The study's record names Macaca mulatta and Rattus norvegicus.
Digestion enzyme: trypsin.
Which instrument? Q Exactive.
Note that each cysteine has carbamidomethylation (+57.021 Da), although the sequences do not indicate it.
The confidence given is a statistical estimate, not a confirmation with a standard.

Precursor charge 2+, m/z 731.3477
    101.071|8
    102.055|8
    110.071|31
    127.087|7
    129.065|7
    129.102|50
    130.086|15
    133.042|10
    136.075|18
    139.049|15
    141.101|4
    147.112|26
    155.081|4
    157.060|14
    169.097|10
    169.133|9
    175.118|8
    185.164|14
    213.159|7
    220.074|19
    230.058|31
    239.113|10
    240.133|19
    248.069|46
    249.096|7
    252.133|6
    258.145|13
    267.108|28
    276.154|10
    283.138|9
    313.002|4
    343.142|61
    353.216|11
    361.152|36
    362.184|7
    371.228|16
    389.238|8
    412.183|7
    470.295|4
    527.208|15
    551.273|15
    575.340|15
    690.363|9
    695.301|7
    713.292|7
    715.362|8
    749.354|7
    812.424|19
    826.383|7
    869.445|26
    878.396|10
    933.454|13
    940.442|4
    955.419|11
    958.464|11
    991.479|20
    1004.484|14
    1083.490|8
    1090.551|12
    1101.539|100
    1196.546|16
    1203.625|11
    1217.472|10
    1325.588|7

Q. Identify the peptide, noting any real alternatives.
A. CSLPANEDSVLEK (confidence 0.99)

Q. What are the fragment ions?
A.
147.11,y1
276.15,y2
389.24,y3
575.34,y5
690.36,y6
933.45,y8
1004.48,y9
1101.54,y10
551.27,y10^2
248.07,b2
361.15,b3
129.10,y1-H2O
130.09,y1-NH3
258.15,y2-H2O
371.23,y3-H2O
470.30,y4-H2O
230.06,b2-H2O
343.14,b3-H2O
133.04,a1
220.07,a2
141.10,int(PA-CO)
169.10,int(PA)
185.16,int(VL-CO)
213.16,int(VL)
283.14,int(PAN)
412.18,int(PANE)
527.21,int(PANED)
102.06,immonium E